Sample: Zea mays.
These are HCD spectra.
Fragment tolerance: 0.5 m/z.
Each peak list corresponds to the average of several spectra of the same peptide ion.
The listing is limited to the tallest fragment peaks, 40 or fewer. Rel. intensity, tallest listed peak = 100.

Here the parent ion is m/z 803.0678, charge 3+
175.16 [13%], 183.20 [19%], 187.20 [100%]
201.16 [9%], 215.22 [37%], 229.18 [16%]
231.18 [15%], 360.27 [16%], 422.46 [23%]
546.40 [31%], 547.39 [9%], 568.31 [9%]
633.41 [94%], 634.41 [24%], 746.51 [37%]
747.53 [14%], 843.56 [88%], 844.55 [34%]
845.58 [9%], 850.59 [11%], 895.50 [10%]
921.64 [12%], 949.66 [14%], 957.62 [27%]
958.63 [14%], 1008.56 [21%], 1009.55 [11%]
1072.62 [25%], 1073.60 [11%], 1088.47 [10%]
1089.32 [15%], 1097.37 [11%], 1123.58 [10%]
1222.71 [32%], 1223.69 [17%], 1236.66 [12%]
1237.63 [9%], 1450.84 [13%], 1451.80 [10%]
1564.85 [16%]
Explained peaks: y1 (175.16); a2 (187.20); b2 (215.22); y2-NH3 (229.18); y3 (360.27); y7++ (422.46); y4 (546.40); y4 iso1 (547.39); y5 (633.41); y5 iso1 (634.41); y6 (746.51); y6 iso1 (747.53); y7 (843.56); y7 iso1 (844.55); b8 (921.64); y8 (957.62); y8 iso1 (958.63); y9 (1072.62); y9 iso1 (1073.60); y19++ (1097.37); b11 (1222.71); b11 iso1 (1223.69); b13 (1450.84); b13 iso1 (1451.80); b14 (1564.85)
Proposed peptide: TLLDVLHEGEDIDNPLSWNAR 99%
Intensity explained: 80%
Cleavages seen: 11 of 20